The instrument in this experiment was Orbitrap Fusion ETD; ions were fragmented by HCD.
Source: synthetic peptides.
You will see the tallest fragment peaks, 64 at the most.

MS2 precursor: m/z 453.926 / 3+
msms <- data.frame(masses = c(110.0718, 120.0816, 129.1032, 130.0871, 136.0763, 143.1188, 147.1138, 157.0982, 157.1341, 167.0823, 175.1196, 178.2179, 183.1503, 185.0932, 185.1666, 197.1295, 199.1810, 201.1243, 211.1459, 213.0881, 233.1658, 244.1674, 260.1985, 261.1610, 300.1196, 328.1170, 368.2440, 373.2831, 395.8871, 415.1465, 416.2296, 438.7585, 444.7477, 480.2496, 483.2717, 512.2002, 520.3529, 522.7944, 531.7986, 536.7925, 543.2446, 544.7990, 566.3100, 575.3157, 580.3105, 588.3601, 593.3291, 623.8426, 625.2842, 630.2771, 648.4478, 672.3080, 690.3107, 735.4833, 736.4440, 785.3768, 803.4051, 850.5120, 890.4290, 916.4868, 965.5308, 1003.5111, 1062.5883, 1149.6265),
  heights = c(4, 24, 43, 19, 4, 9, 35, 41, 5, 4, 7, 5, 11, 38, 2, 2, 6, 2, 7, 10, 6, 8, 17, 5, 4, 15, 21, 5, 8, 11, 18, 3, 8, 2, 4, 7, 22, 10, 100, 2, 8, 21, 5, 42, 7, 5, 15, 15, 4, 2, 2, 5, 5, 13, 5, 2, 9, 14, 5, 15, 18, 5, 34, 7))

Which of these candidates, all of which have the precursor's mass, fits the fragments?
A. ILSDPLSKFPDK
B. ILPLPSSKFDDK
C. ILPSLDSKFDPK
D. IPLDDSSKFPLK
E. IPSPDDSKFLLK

IPSPDDSKFLLK, option E.

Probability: 0.99
Fragment annotation:
imm. F 120.0816
y1-H2O 129.1032
y1-NH3 130.0871
y1 147.1138
internal-PS-CO 157.0982
internal-PS-H2O 167.0823
a2 183.1503
internal-PS 185.0932
b2 211.1459
internal-PD 213.0881
internal-FL-CO 233.1658
y2 260.1985
internal-FL 261.1610
internal-SPD 300.1196
internal-PDD 328.1170
y6²⁺ 368.2440
y3 373.2831
internal-SPDD 415.1465
y11³⁺ 416.2296
y8²⁺ 483.2717
internal-PSPDD 512.2002
y4 520.3529
y9-H2O²⁺ 522.7944
y9²⁺ 531.7986
internal-PDDSK 543.2446
y10-H2O²⁺ 566.3100
y10²⁺ 575.3157
y11²⁺ 623.8426
b6 625.2842
y5 648.4478
internal-PDDSKF 690.3107
y6 735.4833
y7 850.5120
y8 965.5308
y9 1062.5883
y10 1149.6265